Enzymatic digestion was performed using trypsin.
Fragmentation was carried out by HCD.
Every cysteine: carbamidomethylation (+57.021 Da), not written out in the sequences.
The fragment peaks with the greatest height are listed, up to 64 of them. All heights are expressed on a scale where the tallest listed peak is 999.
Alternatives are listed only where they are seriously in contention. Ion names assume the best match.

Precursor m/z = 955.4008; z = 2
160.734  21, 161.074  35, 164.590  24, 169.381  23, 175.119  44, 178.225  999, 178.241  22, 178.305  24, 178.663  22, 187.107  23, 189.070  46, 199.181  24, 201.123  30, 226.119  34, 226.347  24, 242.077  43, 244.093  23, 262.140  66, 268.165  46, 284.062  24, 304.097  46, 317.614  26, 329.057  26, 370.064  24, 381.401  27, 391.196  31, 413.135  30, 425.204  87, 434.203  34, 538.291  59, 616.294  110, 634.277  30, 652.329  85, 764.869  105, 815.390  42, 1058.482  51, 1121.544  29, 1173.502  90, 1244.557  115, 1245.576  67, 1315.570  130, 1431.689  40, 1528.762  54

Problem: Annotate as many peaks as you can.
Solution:
- 1315.570: y(11)
- 1244.557: y(10)
- 1173.502: y(9)
- 425.204: y(3)
- 652.329: y(5)
- 262.140: y(2)
- 538.291: y(4)
- 1058.482: y(8)
- 304.097: b(3)
- 189.070: b(2)
- 815.390: y(6)
- 161.074: a(2)
- 391.196: internal YNL

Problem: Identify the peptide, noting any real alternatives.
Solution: GMDSGFAADDQYNLYDK
Confidence in the match: confident

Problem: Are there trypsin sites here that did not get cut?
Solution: Missed cleavages: none.

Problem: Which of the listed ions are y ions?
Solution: y2, y3, y4, y5, y6, y8, y9, y10 and y11.

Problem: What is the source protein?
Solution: SNW/SKI-interacting protein (SKIP, O80653), residues 469 to 485; number of other genes with the same peptide: 2.